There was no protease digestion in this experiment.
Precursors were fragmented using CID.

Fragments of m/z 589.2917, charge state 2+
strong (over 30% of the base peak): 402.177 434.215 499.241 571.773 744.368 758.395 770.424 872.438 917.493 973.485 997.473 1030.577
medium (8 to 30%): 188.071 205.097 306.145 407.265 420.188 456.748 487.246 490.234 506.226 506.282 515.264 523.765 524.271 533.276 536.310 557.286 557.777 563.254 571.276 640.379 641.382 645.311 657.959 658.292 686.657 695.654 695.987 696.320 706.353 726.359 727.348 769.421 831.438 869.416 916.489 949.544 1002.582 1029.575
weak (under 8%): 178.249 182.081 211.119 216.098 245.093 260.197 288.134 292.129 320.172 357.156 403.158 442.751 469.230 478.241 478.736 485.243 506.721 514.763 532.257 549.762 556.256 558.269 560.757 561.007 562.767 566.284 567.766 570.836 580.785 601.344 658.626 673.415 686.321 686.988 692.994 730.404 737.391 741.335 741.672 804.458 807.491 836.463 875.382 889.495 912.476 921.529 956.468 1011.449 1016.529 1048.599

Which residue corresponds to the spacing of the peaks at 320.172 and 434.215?
gap=114.043; residue=asparagine (N); residue mass=114.043

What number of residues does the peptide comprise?
The peptide is 9 residues long.

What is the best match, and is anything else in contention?
* RYNPNLNTW, 99%

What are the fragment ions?
758.395 [b6], 973.485 [b8], 434.215 [b3], 872.438 [b7], 402.177 [y3-18], 744.368 [y6], 487.246 [b8(2+)], 645.311 [b5], 306.145 [y2], 205.097 [y1], 420.188 [y3], 726.359 [y6-18], 515.264 [y4-18], 727.348 [y6-17], 533.276 [y4], 403.158 [y3-17], 478.736 [b8-17(2+)], 288.134 [y2-18], 320.172 [b2], 730.404 [a6], 478.241 [b8-18(2+)]
Another precursor seems to contribute: ARIVAEEFLK, 2+, precursor 588.34. Ions: 260.197 [y2], 407.265 [y3], 536.310 [y4], 640.379 [b6], 769.421 [b7], 916.489 [b8], 1029.575 [b9]